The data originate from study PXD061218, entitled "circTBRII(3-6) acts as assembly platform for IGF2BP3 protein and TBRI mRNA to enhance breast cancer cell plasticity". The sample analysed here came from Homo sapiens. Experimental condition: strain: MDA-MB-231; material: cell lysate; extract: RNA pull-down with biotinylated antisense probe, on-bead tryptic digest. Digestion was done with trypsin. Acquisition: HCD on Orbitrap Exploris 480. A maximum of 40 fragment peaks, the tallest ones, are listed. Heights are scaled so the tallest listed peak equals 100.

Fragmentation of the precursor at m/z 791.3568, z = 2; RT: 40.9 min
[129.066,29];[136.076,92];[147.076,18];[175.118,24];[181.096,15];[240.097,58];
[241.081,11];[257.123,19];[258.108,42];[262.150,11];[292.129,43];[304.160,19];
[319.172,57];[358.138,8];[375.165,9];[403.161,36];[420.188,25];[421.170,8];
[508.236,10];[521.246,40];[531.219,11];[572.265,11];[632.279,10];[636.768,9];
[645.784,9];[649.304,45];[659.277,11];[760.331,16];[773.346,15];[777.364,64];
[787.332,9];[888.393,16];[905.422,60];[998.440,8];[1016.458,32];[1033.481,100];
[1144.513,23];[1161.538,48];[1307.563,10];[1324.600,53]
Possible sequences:
1. EQYQQQQQW(ox)GSR - good, 90%
Molecular formula: C66H96N22O24 | Precursor mass error: +1.4 ppm | Share of listed intensity explained: 88% | From protein: Heterogeneous nuclear ribonucleoprotein D0 (HNRNPD, Q14103) | Organism: Homo sapiens | Neutral mass: 1580.699 Da | Order taken from the database: E1-Q2
Fragment assignments: 136.076 Imm-Y, 175.118 y1, 240.097 b2-H2O, 241.081 b2-NH3, 257.123 QQ internal, 258.108 b2, 262.150 y2, 292.129 QY internal, 319.172 y3, 403.161 b3-H2O, 420.188 QYQ internal, 421.170 b3, 508.236 y8-H2O++, 521.246 y4, 531.219 b4-H2O, 572.265 y9-H2O++, 632.279 y5-NH3, 649.304 y5, 659.277 b5-H2O, 760.331 y6-NH3, 777.364 y6, 787.332 b6-H2O, 888.393 y7-NH3, 905.422 y7, 1016.458 y8-NH3, 1033.481 y8, 1144.513 y9-NH3, 1161.538 y9, 1307.563 y10-NH3, 1324.600 y10